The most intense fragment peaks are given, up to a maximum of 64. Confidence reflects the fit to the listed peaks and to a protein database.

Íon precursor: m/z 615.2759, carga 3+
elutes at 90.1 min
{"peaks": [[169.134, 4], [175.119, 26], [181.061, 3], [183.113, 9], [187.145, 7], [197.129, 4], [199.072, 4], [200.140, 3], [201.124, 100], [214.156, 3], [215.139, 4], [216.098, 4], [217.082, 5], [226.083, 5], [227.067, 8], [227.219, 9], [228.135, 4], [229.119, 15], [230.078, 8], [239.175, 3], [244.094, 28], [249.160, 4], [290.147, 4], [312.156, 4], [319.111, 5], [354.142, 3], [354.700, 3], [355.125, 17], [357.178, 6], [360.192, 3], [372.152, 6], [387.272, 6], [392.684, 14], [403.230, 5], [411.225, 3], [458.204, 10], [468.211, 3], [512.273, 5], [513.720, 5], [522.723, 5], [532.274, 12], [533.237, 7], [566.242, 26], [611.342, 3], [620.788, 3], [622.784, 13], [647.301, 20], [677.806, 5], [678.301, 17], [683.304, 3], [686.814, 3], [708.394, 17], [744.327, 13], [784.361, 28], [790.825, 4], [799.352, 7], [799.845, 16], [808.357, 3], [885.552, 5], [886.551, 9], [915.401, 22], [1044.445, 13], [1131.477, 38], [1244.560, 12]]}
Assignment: DLQDQLSEMHDELDR [0.99]
Modified residues: none; Calculated monoisotopic mass: 1842.8054 Da; Mass error: +0.3 ppm; Intensity explained: 73%; Neutral mass: 1842.806 Da; Residues the ladder does not order: D1-L2
What each peak is: 201.124 [a2], 1131.477 [y9], 244.094 [int(QD)], 784.361 [y6], 175.119 [y1], 566.242 [y9 2+], 915.401 [y7], 647.301 [y5], 678.301 [y11-NH3 2+], 799.845 [y13-NH3 2+], 229.119 [b2], 392.684 [y6 2+], 622.784 [y10 2+], 1044.445 [y8], 744.327 [y12 2+], 532.274 [y4], 1244.560 [y10], 458.204 [y7 2+], 799.352 [y13-H2O 2+], 357.178 [b3], 372.152 [int(QDQ)], 513.720 [y8-H2O 2+], 403.230 [y3], 217.082 [int(SE)], 522.723 [y8 2+], 677.806 [y11-H2O 2+], 199.072 [int(SE-H2O)], 290.147 [y2], 216.098 [int(QD-CO)], 808.357 [y13 2+], 686.814 [y11 2+]

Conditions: The sample was sourced from Danio rerio. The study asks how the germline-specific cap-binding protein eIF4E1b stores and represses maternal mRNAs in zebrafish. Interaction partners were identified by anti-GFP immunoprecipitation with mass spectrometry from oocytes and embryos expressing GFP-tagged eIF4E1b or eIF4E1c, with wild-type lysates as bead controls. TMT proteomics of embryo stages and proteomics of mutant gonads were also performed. Protease for the digest: trypsin. The fragments were produced by HCD.